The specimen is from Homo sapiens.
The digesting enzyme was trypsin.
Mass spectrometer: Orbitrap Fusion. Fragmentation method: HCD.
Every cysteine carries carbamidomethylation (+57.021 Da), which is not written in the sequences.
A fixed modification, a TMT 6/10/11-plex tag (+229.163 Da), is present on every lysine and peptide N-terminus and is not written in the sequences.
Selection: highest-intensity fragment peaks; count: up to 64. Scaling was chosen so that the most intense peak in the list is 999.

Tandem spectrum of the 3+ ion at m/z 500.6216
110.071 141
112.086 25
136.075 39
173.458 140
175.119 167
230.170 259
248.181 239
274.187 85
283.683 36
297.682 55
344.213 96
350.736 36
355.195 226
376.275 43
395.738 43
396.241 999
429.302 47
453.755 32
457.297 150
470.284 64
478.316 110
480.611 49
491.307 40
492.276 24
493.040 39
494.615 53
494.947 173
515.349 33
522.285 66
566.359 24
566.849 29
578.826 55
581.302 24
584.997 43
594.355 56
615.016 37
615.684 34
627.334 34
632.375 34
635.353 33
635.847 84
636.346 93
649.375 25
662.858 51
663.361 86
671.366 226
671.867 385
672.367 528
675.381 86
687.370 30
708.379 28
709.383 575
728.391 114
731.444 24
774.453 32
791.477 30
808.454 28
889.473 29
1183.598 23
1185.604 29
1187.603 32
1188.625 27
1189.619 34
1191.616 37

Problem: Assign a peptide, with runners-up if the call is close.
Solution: NLHDVCKR (confidence 0.99)

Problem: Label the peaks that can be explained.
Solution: immonium H (110.071), immonium R-NH3 (112.086), y1 (175.119), whole tag (230.170), b3²⁺ (297.682), b1 (344.213), b4²⁺ (355.195), y4²⁺ (396.241), a2 (429.302), y5²⁺ (453.755), b2 (457.297), p-H2O³⁺ (494.615), p-NH3³⁺ (494.947), y2-NH3 (515.349), y6²⁺ (522.285), a3 (566.359), y7²⁺ (578.826), b3 (594.355), y3-NH3 (675.381), b4 (709.383), y4-NH3 (774.453), y4 (791.477), b5 (808.454), y5-NH3 (889.473)

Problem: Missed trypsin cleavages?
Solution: 1 skipped, after K7.

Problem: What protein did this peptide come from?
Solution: Polyamine-modulated factor 1-binding protein 1 (PMFBP1, Q8TBY8), residues 28 to 35.

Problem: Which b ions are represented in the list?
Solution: b1, b2, b3, b4 and b5.

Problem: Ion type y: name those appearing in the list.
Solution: y1, y4, y5, y6 and y7.